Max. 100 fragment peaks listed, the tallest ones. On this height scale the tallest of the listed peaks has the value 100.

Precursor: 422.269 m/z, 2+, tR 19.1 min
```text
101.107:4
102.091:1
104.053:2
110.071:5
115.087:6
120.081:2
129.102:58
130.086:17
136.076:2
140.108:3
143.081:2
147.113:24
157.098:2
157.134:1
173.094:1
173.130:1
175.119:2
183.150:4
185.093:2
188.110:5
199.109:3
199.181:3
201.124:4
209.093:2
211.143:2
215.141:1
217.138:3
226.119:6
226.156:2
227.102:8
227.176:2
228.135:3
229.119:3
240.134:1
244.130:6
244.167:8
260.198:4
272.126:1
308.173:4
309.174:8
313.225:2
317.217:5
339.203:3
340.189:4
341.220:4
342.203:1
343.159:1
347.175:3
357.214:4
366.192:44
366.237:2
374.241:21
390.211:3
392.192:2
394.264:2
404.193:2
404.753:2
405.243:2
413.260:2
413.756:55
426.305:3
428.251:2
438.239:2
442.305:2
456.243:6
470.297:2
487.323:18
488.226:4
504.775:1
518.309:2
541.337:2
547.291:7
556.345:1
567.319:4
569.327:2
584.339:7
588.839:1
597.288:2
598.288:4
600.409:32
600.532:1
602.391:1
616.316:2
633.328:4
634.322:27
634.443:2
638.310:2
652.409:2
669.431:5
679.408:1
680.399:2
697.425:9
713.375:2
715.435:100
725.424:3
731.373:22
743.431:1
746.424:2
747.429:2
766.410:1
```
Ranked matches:
1) KDLLGGLK, confident, 99%
Modified residues: none
Formula: C38H70N10O11
Monoisotopic mass: 842.5226 Da
Intensity explained: 64%
Protein's organism: Akkermansia muciniphila
Observed mass: 842.523 Da
Fragment assignments: y7 = 715.435, y1-H2O = 129.102, prec-NH3 2+ = 413.756, y6 = 600.409, y1 = 147.113, y4 = 374.241, y5 = 487.323, y1-NH3 = 130.086, b7 = 697.425, b2-NH3 = 227.102, y5 2+ = 244.167, b6 = 584.339, b2 = 244.130, b2-H2O = 226.119, y3 = 317.217, a7 = 669.431, a1 = 101.107, int DL-CO = 201.124, b3-NH3 = 340.189, b6-NH3 = 567.319, b3 = 357.214, y2 = 260.198, int LLGG = 341.220, int LGG = 228.135, int DL = 229.119, int LL-CO = 199.181, b3-H2O = 339.203, a4 = 442.305, b4 = 470.297, b7-NH3 = 680.399, prec-H2O 2+ = 413.260, int LL = 227.176, a6 = 556.345, int DLL = 342.203, b7-H2O = 679.408

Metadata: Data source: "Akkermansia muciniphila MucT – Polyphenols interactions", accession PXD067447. Organism(s): Akkermansia muciniphila ATCC BAA-835. Sample details: strain: MucT (ATCC BAA-835); material: cells; medium: basal medium; treatment: vehicle control; time: 12 h. Protein cleavage by trypsin. Acquired on Orbitrap Exploris 480 with HCD.